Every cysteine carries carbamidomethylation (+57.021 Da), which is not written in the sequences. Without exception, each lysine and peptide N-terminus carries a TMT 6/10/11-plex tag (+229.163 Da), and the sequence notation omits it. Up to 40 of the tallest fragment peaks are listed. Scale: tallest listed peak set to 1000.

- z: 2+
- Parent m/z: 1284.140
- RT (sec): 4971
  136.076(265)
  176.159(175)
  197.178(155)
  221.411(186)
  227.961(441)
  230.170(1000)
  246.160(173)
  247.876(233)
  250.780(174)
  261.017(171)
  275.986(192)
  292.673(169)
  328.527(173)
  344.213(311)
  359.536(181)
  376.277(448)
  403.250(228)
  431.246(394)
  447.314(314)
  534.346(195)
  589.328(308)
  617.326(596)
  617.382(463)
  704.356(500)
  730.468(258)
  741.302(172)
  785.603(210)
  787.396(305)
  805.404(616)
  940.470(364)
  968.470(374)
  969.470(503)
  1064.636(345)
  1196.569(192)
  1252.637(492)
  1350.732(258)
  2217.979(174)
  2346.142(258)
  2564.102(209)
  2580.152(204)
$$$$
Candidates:
1. NSWSTYWGNDGYILM(ox)SAK [0.99]
Modifications: oxidation on M15; Chemical formula: C111[13C]8H173N25[15N]2O34S; Monoisotopic mass: 2566.2568 Da; Intensity explained: 56%; Bonds covered: 9 of 17; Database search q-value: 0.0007; Stretches of unproven order: W7-M15
Peak identities: 230.170 [cleaved tag]; 805.404 [b5]; 617.326 [b3]; 704.356 [b4]; 617.382 [y4-64]; 376.277 [y1]; 431.246 [b2]; 968.470 [b6]; 940.470 [a6]; 447.314 [y2]; 344.213 [b1]; 589.328 [a3]; 787.396 [b5-18]; 136.076 [imm(Y)]; 730.468 [y5-64]; 403.250 [a2]; 534.346 [y3]

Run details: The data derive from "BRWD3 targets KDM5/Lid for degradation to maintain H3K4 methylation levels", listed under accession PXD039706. organism=Drosophila melanogaster. The peptides result from digestion with trypsin. Recorded with HCD fragmentation (instrument: Orbitrap Fusion).